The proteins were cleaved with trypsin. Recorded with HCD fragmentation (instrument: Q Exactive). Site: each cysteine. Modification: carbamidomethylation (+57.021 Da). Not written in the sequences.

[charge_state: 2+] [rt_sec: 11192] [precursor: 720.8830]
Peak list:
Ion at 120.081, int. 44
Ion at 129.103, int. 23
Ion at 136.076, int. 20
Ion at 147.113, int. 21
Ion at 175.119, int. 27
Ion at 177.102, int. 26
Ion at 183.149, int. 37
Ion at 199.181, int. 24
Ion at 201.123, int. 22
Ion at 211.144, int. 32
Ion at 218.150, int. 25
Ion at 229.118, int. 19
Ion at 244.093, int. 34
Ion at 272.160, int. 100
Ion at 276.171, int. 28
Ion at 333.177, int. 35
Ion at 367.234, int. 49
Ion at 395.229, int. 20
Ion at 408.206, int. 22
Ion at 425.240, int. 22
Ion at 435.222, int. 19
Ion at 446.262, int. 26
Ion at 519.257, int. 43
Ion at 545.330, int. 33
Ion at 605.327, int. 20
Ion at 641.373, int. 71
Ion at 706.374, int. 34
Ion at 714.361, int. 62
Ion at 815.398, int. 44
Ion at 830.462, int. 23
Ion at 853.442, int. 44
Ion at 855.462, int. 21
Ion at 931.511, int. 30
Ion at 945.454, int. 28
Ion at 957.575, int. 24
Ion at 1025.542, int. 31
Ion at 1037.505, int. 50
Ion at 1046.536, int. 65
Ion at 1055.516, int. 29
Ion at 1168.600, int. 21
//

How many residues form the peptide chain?
It contains 14 residues.

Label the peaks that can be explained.
129.103 y1-H2O
147.113 y1
201.123 y2-NH3
218.150 y2
333.177 y3
367.234 a4
395.229 b4
446.262 y4
545.330 y5
830.462 y8
931.511 y9
1046.536 y10

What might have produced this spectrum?
(-17.03)-QGLIDTDGIVIDAK
Chance of being right: 0.99

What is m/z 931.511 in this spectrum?
The annotation at m/z 931.511 is y9, which stands for the last 9 residues (TDGIVIDAK), charge 1+.

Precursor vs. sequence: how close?
Calc. m/z 720.8827, error +0.5 ppm.

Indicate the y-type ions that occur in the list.
y1, y2, y3, y4, y5, y8, y9 and y10.